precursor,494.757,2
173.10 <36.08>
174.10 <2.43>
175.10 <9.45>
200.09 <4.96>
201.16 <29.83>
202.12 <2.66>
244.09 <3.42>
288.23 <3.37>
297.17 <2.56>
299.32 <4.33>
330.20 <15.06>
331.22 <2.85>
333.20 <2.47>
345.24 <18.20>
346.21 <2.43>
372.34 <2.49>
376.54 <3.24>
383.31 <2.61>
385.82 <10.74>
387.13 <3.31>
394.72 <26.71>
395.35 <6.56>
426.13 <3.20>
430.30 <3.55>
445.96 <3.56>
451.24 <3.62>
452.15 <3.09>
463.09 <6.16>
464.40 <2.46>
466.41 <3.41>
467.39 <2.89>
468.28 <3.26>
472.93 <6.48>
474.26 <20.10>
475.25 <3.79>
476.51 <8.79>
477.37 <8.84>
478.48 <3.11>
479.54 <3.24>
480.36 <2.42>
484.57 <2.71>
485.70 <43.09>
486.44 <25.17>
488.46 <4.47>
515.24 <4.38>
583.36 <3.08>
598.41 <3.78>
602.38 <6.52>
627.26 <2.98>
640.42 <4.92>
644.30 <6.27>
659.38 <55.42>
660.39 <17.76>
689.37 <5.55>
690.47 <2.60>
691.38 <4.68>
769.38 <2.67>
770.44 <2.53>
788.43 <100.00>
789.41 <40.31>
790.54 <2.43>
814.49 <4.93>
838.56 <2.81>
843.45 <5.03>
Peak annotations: 788.43 y7, 659.38 y6, 485.70 precursor-H2O^2+, 789.41 y7 isotope, 173.10 a2, 201.16 b2, 394.72 y7^2+, 474.26 y4, 345.24 y3, 660.39 y6 isotope, 330.20 b3, 385.82 y7-H2O^2+, 175.10 y1, 602.38 y5, 644.30 b6, 814.49 b8, 515.24 b5, 475.25 y4 isotope, 288.23 y2, 387.13 b4, 627.26 b6-NH3
Leading candidate: SLEGQEGLR
Confidence in the match: high
Formula: C40H69N13O16
Order not shown by the fragments: S1-L2

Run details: Experimental condition: run type: standard; material: synthetic tryptic peptide pool. The spectra come from Orbitrap Fusion ETD, and fragmentation was by CID. Low-resolution MS/MS; allow 0.5 m/z on fragment masses. Sample: chemically synthesised peptides.